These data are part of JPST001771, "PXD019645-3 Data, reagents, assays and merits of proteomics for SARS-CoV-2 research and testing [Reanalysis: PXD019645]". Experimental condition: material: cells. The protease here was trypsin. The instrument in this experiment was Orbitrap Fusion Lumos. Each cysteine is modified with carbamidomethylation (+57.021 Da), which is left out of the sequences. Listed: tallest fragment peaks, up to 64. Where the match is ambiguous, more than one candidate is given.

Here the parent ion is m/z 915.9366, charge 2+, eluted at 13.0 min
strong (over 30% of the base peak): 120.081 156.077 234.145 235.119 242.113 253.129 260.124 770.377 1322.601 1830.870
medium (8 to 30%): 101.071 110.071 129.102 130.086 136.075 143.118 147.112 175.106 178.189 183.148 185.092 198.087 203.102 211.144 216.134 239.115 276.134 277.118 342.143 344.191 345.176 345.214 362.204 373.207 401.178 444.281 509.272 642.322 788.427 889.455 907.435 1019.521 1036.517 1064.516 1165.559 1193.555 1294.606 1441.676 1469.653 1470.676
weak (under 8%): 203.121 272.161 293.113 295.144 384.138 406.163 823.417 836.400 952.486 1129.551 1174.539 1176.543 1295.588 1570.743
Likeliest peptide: REDIQQFFEEFQSK
Confidence: very strong
Elemental formula: C82H119N21O27
Precursor neutral mass: 1829.859 Da
Ion assignments:
1830.87 p
120.08 imm. F
1322.60 b10
770.38 b6
234.15 y2
401.18 b3
642.32 b5
130.09 y1-NH3
1064.52 b8
1036.52 a8
129.10 y1-H2O
1193.56 b9
147.11 y1
345.18 y3-NH3
509.27 y4
1294.61 a10
362.20 y3
344.19 y3-H2O
101.07 imm. Q
216.13 y2-H2O
1165.56 a9
406.16 int FEE